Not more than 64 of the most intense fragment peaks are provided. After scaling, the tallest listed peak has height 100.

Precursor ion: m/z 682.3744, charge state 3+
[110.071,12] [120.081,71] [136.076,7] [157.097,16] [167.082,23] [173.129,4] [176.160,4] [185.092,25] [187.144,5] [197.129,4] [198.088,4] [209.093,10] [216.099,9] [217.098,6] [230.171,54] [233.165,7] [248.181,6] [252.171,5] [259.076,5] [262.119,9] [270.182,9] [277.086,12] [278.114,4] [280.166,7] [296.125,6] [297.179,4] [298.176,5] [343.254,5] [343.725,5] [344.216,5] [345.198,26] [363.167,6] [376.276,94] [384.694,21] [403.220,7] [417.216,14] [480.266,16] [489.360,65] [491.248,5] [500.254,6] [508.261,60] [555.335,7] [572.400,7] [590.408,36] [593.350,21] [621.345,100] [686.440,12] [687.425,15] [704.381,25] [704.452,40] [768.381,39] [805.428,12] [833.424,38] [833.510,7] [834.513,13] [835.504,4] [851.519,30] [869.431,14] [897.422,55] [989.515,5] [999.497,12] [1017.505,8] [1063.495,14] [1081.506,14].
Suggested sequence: [TMT6plex]-DYIM[Oxidation]EPSIFNTLK[TMT6plex]
Match probability: 99%
PTMs: a TMT 6/10/11-plex tag on the N-terminus, oxidation on M4 and a TMT 6/10/11-plex tag on K13
Formula: C88[13C]8H151N17[15N]2O27S
Precursor mass error: +2.8 ppm
Bonds covered: 11 of 12
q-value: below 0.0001
Precursor neutral mass: 2044.101 Da
Order not shown by the fragments: P6-S7
Fragment annotation: 621.345 (b3) | 376.276 (y1) | 120.081 (immonium F) | 489.360 (y2) | 508.261 (b2) | 897.422 (b5) | 230.171 (cleaved tag) | 704.452 (y4) | 768.381 (b4) | 833.424 (b5-CH4SO) | 590.408 (y3) | 851.519 (y5) | 345.198 (b1) | 704.381 (b4-CH4SO) | 185.092 (int PS) | 167.082 (int PS-H2O) | 593.350 (a3) | 157.097 (int PS-CO) | 480.266 (a2) | 687.425 (y4-NH3) | 869.431 (a5) | 1063.495 (b7-H2O) | 1081.506 (b7) | 277.086 (int M[Oxidation]E) | 686.440 (y4-H2O) | 216.099 (int NT) | 262.119 (int FN) | 1017.505 (b7-CH4SO) | 280.166 (int PSI-H2O) | 572.400 (y3-H2O) | 136.076 (immonium Y) | 833.510 (y5-H2O) | 363.167 (int FNT) | 259.076 (int M[Oxidation]E-H2O) | 343.725 (y4-H2O^2) | 344.216 (y4-NH3^2) | 298.176 (int PSI) | 198.088 (int NT-H2O)

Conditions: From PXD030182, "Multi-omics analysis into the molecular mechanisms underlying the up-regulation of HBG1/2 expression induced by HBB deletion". The sample was obtained from Homo sapiens. Sample conditions: strain: HUDEP2; material: cells; mixed conditions: wild type and HBB knockout. Cleavage enzyme: trypsin. Data were collected with HCD fragmentation on LTQ Orbitrap.